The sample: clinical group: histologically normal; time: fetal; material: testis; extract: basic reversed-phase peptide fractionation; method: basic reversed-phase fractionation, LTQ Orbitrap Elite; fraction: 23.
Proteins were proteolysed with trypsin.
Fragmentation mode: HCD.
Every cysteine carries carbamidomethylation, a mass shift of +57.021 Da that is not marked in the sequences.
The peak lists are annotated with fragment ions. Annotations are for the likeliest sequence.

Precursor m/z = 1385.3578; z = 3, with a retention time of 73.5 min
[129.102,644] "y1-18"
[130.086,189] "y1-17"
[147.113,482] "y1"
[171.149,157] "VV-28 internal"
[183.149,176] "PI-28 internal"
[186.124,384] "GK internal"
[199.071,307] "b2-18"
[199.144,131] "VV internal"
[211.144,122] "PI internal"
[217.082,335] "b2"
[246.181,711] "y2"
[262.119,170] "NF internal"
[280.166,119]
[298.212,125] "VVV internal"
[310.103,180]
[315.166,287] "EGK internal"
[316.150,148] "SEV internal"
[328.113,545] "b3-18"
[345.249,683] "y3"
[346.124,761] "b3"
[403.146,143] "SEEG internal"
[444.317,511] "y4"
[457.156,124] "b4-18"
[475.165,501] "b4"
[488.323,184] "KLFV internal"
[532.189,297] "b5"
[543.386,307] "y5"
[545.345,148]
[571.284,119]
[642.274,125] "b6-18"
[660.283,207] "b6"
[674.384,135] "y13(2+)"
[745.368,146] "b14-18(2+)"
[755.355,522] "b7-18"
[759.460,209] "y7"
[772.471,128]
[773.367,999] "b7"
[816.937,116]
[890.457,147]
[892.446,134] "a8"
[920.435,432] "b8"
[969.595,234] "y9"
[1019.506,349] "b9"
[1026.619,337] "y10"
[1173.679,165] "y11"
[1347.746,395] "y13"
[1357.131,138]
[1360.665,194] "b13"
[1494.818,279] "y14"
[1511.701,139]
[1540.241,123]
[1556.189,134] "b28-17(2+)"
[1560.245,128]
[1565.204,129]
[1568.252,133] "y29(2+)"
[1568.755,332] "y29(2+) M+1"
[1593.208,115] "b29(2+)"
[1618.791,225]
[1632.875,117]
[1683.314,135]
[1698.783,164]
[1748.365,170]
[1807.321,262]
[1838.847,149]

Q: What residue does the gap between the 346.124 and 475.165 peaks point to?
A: gap=129.041; residue=glutamate (E); residue mass=129.043

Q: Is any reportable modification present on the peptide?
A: Yes, modified as follows: acetylation on the N-terminus.

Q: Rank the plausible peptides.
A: (+42.01)-SSEEGKLFVGGLNFNTDEQALEDHFSSFGPISEVVVVK
Certainty: 0.99

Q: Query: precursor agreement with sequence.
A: theoretical_mz=1385.3462; error=+8.4 ppm.

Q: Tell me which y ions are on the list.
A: y1, y2, y3, y4, y5, y7, y9, y10, y11, y13, y14 and y29.

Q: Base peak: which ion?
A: Peak at m/z 773.367, assigned b7: the first 7 residues (SSEEGKL), charge 1+.

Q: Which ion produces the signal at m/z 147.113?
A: That peak, m/z 147.113, is y1: the last residue (K), charge 1+.